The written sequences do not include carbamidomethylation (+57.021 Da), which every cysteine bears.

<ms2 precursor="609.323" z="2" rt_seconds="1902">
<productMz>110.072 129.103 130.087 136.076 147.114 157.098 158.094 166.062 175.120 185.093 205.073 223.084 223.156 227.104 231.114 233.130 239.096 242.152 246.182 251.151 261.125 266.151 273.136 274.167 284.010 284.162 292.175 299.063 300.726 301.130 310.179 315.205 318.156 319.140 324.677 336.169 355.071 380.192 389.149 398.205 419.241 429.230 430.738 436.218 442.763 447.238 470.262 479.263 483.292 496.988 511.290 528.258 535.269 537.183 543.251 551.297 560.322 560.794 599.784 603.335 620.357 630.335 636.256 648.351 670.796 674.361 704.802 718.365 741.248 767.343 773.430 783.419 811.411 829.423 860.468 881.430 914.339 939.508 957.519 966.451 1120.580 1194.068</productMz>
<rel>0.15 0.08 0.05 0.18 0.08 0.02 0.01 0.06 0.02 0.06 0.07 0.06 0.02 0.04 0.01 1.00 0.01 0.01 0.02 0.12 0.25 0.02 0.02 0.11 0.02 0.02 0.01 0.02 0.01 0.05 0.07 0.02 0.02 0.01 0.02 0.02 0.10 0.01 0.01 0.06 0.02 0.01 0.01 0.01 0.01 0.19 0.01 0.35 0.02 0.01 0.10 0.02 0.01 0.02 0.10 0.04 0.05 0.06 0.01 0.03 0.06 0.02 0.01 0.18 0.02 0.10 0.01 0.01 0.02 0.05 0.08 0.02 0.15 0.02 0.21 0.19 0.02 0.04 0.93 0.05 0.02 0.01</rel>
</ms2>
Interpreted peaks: 233.130 = a2; 957.519 = y8; 479.263 = y8++; 261.125 = b2; 860.468 = y7; 447.238 = y3; 648.351 = internal PSVNIH; 136.076 = imm(Y); 110.072 = imm(H); 251.151 = internal IH; 511.290 = internal PSVNI; 674.361 = y5; 129.103 = y1-H2O; 773.430 = y6; 147.114 = y1; 310.179 = y2; 398.205 = internal PSVN; 185.093 = internal PS; 560.794 = y9++; 560.322 = y4; 301.130 = internal HY; 130.087 = y1-NH3; 939.508 = y8-H2O; 266.151 = internal PSV-H2O; 157.098 = internal PS-CO; 528.258 = internal NIHY; 273.136 = internal HY-CO; 1120.580 = y9; 223.156 = internal IH-CO; 284.162 = internal PSV; 429.230 = y3-H2O; 470.262 = y8-H2O++; 430.738 = y7++
Rank 1: PYPSVNIHYK (prob. 99%)
PTMs: none; Calculated mass: 1216.6241 Da; Explained intensity: 74%; Bond coverage: 9 of 9; Protein: C-Jun-amino-terminal kinase-interacting protein 3 (MAPK8IP3, Q9UPT6); Location: 592-601; Species: Homo sapiens; Order taken from the database: none

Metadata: This sample is of Homo sapiens origin. Digested with trypsin. Fragmentation mode: HCD.